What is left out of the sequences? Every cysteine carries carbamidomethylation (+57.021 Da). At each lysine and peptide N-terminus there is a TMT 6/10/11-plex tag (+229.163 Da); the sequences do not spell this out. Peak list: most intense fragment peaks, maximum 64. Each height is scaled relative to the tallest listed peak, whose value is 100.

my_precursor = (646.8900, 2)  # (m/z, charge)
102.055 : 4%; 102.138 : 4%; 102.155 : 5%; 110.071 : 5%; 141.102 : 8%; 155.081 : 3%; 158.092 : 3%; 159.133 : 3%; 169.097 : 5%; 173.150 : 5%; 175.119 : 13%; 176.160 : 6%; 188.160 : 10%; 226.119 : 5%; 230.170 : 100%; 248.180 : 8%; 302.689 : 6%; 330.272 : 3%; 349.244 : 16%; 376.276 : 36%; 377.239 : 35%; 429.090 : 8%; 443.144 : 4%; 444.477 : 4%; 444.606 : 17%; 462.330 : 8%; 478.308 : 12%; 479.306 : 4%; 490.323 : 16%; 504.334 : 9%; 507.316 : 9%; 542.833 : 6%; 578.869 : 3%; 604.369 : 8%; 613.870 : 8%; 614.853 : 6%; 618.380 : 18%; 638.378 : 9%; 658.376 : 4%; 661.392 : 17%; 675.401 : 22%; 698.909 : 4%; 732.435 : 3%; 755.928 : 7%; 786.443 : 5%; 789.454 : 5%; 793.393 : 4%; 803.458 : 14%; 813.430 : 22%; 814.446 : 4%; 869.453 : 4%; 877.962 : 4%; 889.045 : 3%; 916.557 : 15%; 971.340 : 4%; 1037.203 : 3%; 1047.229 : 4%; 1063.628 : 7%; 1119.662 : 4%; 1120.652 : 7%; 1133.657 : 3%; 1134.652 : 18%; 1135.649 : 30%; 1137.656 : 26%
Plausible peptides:
  FIQGNQK - near certain
PTMs: only the fixed ones | Calculated monoisotopic mass: 1291.7654 Da | Error: +0.0 ppm | Source protein: Unconventional myosin-Ib (Myo1b, Q05096) | Observed mass: 1291.765 Da | Stretches of unproven order: none
Peak annotations:
102.055 : 4% ?; 102.138 : 4% ?; 102.155 : 5% ?; 110.071 : 5% ?; 141.102 : 8% ?; 155.081 : 3% ?; 158.092 : 3% ?; 159.133 : 3% ?; 169.097 : 5% ?; 173.150 : 5% ?; 175.119 : 13% ?; 176.160 : 6% ?; 188.160 : 10% ?; 226.119 : 5% ?; 230.170 : 100% whole tag; 248.180 : 8% ?; 302.689 : 6% ?; 330.272 : 3% ?; 349.244 : 16% a1+; 376.276 : 36% y1+; 377.239 : 35% b1+; 429.090 : 8% ?; 443.144 : 4% ?; 444.477 : 4% ?; 444.606 : 17% ?; 462.330 : 8% a2+; 478.308 : 12% ?; 479.306 : 4% ?; 490.323 : 16% b2+; 504.334 : 9% y2+; 507.316 : 9% ?; 542.833 : 6% ?; 578.869 : 3% ?; 604.369 : 8% ?; 613.870 : 8% ?; 614.853 : 6% ?; 618.380 : 18% b3+; 638.378 : 9% precursor-NH3++; 658.376 : 4% b4-NH3+; 661.392 : 17% ?; 675.401 : 22% b4+; 698.909 : 4% ?; 732.435 : 3% ?; 755.928 : 7% ?; 786.443 : 5% ?; 789.454 : 5% ?; 793.393 : 4% ?; 803.458 : 14% y5+; 813.430 : 22% ?; 814.446 : 4% ?; 869.453 : 4% ?; 877.962 : 4% ?; 889.045 : 3% ?; 916.557 : 15% ?; 971.340 : 4% ?; 1037.203 : 3% ?; 1047.229 : 4% ?; 1063.628 : 7% ?; 1119.662 : 4% ?; 1120.652 : 7% ?; 1133.657 : 3% ?; 1134.652 : 18% ?; 1135.649 : 30% ?; 1137.656 : 26% ?

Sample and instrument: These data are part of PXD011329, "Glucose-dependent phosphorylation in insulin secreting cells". Organism: Rattus norvegicus. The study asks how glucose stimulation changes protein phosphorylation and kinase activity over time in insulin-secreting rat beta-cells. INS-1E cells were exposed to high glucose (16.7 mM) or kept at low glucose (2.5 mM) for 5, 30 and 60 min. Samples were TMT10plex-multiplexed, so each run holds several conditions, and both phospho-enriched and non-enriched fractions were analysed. Sample details: strain: INS-1E; material: cell lysate; medium: Krebs-Ringer bicarbonate HEPES buffer; multiplexed conditions: high glucose 16.7 mM and low glucose 2.5 mM at 5, 30 and 60 min. The protease used was trypsin. Instrument | LTQ Orbitrap Elite.